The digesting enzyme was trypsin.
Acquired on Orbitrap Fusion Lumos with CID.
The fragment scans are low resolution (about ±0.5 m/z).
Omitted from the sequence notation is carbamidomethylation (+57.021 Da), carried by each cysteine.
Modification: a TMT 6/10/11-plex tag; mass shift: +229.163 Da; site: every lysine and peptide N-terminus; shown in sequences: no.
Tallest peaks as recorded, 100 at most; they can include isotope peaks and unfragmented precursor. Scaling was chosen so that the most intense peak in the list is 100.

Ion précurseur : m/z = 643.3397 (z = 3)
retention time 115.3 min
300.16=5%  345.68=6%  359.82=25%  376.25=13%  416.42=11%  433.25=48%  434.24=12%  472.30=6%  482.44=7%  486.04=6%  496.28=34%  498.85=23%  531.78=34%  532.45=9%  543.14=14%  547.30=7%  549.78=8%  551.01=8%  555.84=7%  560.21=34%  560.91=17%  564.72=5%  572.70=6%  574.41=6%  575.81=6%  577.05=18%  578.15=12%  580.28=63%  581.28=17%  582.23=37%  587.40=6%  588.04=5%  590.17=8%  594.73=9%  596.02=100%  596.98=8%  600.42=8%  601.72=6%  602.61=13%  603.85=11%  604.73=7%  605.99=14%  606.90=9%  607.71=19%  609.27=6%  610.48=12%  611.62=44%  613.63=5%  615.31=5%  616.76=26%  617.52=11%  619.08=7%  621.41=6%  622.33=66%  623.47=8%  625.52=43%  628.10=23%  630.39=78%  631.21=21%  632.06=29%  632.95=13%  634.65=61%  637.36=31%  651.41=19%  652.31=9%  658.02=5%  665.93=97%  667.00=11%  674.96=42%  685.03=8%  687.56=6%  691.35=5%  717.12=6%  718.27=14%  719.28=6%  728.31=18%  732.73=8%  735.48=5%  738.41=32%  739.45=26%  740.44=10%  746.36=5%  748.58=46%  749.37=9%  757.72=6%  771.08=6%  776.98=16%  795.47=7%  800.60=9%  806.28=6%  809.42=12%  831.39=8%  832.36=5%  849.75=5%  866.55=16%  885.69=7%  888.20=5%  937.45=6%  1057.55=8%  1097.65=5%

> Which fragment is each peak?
{"376.25": "y1 +K", "433.25": "y2 +G", "580.28": "y3 +F", "651.41": "y4 +A", "738.41": "y5 +S", "809.42": "y6 +A", "866.55": "y7 +G", "937.45": "y8 +A", "1097.65": "y9 +C", "549.78": "y9^2", "605.99": "y10^2 +I", "718.27": "b4", "359.82": "b4^2", "831.39": "b5 +I", "416.42": "b5^2", "496.28": "b6^2 +C", "531.78": "b7^2 +A", "560.21": "b8^2 +G", "596.02": "b9^2 +A", "748.58": "b12^2 +SAF", "776.98": "b13^2 +G", "630.39": "b10-H2O^2", "637.36": "precursor-H2O^3", "434.24": "y2 isotope", "652.31": "y4 isotope", "719.28": "b4 isotope", "832.36": "b5 isotope"}

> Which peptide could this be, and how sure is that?
SYTHICAGASAFGK 99%

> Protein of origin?
Electron transfer flavoprotein subunit alpha, mitochondrial (Etfa, P13803), residues 104 to 117.

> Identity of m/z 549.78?
m/z 549.78 is identified as y9^2, representing the last 9 residues (CAGASAFGK), charge 2+.